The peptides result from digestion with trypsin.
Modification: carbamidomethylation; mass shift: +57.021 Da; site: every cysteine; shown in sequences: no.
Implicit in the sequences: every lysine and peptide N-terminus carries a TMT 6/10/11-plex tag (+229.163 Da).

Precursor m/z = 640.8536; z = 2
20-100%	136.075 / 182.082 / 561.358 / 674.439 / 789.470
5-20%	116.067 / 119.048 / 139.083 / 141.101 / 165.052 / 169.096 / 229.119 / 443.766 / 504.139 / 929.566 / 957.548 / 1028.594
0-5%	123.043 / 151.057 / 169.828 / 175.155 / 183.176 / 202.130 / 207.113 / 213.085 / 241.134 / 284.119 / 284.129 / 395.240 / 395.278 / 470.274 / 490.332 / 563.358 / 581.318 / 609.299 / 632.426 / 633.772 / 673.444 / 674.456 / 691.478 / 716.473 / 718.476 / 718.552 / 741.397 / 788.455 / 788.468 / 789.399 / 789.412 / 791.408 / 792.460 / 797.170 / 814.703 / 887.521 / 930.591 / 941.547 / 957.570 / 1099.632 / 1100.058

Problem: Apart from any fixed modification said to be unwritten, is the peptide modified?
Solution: The answer is no.

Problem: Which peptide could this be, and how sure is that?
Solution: FLALDPAAAY
Confidence in the match: 99%
Other possibilities: none close

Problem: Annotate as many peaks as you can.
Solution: {"imm Y": 136.075, "int. PA-CO": 141.101, "int. PA": 169.096, "y1": 182.082, "int. DP": 213.085, "int. LD": 229.119, "b2": 490.332, "b3": 561.358, "b4": 674.439, "b5": 789.470, "y8": 791.408, "a7": 929.566, "b7": 957.570, "b8": 1028.594, "b9": 1099.632}

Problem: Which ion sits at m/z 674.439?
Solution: Assignment for m/z 674.439: b4, i.e. the first 4 residues (FLAL), charge 1+.